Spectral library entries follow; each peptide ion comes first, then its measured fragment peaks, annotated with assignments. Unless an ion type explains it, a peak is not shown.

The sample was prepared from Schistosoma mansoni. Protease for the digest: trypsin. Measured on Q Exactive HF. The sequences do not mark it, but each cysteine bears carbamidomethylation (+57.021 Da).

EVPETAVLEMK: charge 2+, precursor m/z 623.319
86.097 100 imm L/I
102.055 8 a(1)
104.053 5 imm M
129.102 18 y(1)-H2O
130.086 11 y(1)-NH3
147.112 19 y(1)
201.123 20 a(2)
278.153 7 y(2)
498.254 5 PETAV internal
791.440 15 y(7)
920.476 13 y(8)
1017.529 11 y(9)
Match probability: 0.90

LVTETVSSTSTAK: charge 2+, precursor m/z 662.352
129.102 19 y(1)-H2O
147.112 5 y(1)
185.165 99 a(2)
201.123 10 y(2)-NH3
203.102 7 TE-CO internal
213.159 37 b(2)
218.149 6 y(2)
231.097 16 TE internal
296.196 10 b(3)-H2O
314.132 12 TET-H2O internal
332.145 6 TET internal
406.230 8 y(4)
594.309 13 y(6)
681.341 100 y(7)
780.407 40 y(8)
881.454 64 y(9)
1111.549 94 y(11)
Match probability: 0.99